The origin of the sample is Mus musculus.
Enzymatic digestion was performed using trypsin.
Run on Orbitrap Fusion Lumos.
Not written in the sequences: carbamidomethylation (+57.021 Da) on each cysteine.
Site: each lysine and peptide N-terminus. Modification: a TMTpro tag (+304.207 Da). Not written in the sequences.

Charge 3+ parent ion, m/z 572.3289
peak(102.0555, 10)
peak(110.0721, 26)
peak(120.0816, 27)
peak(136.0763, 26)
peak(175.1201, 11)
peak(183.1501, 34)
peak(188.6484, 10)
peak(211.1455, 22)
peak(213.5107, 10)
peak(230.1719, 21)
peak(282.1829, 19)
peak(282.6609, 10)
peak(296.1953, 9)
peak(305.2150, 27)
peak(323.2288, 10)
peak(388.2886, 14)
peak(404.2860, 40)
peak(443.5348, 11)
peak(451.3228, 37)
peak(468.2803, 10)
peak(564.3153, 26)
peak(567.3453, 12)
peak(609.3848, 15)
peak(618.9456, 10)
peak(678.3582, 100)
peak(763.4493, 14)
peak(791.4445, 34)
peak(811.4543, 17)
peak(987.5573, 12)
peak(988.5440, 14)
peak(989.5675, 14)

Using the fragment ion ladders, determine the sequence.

From precursor m/z 572.3289 and charge 3+, the neutral mass comes to 1713.965 Da.

y series read C-terminus first; origin at water plus a proton (19.018):
y1 451.3228: +432.3050 = K(+304.21)
y3 609.3848: +158.0620 = a gap that fits A + S, or G + T (order open)
y5 811.4543: +202.0695 = a gap that fits A + M, or D + S (order open)
Gap from the last y ion to MH+: 903.52 = residues not identified by this step

Stepping through the b ions from the N-terminus, beginning from a proton (1.007):
b1 404.2860: +403.2787 = V with the terminal +304.21
b2 564.3153: +160.0293 = C(+57.02)
b3 678.3582: +114.0429 = N
b4 791.4445: +113.0863 = L/I

b 791.4445 plus y 811.4543 differs from the neutral mass plus two protons by 113.08 = L/I

Combined: VCNLL<202.0695><158.0620>K. These steps give only the mass of each gap. L = Leu or Ile.

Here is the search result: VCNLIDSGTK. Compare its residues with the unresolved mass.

Gap 202.0695 -> DS (202.059)
Gap 158.0620 -> GT (158.069)
The whole peptide comes to 1713.958 Da, against 1713.965 measured.

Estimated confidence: near certain, 99%
Annotation: y3-H2O^2 296.1953 | whole tag 305.2150 | b1 404.2860 | y1 451.3228 | b2 564.3153 | y3 609.3848 | b3 678.3582 | a4 763.4493 | b4 791.4445 | y5 811.4543